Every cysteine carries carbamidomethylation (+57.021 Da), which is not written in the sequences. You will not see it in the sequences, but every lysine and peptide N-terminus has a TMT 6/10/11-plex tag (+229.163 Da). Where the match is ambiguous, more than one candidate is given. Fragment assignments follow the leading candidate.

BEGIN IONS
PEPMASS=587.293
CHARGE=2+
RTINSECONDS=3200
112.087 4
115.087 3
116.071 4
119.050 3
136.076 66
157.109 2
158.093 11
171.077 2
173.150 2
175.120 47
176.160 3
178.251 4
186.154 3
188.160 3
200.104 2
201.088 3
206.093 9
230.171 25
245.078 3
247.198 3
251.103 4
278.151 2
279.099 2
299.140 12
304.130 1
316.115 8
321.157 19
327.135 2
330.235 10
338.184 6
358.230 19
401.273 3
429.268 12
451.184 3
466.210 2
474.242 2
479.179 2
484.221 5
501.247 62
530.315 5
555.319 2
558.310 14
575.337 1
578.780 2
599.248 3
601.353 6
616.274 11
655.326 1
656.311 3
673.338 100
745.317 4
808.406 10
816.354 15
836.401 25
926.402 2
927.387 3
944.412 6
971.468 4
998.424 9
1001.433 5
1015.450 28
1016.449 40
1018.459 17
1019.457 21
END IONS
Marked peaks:
112.087	imm. R-NH3
136.076	imm. Y
157.109	y1-H2O
158.093	y1-NH3
175.120	y1
201.088	int(AE)
230.171	tag ion
245.078	int(ED)
251.103	int(DY-CO)
279.099	int(DY)
299.140	int(YY-CO)
316.115	int(AED)
321.157	y2-NH3
327.135	int(YY)
330.235	a1
338.184	y2
358.230	b1
401.273	a2
429.268	b2
479.179	int(AEDY)
484.221	y3-NH3
501.247	y3
530.315	a3
558.310	b3
578.780	parent-NH3²⁺
599.248	y4-NH3
616.274	y4
655.326	b4-H2O
656.311	b4-NH3
673.338	b4
745.317	y5
808.406	a5
816.354	y6
836.401	b5
Interpretation: QAEDYYR [secure, 99%]
Formula: C49[13C]4H77N12[15N]O17
Calculated monoisotopic mass: 1172.5665 Da
Matched intensity: 73%
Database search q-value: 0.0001
Taxon: Desulfitobacterium hafniense
Residues the ladder does not order: none

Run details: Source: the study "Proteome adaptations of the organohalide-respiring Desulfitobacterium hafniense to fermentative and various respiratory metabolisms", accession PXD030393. The sample is from Desulfitobacterium hafniense DCB-2. Conditions of this sample: strain: DCB-2; material: cells; extract: OFF-Gel peptide fraction; fraction: 01. The sample was digested using trypsin. Fragmentation by HCD; spectra measured on Orbitrap Fusion Lumos.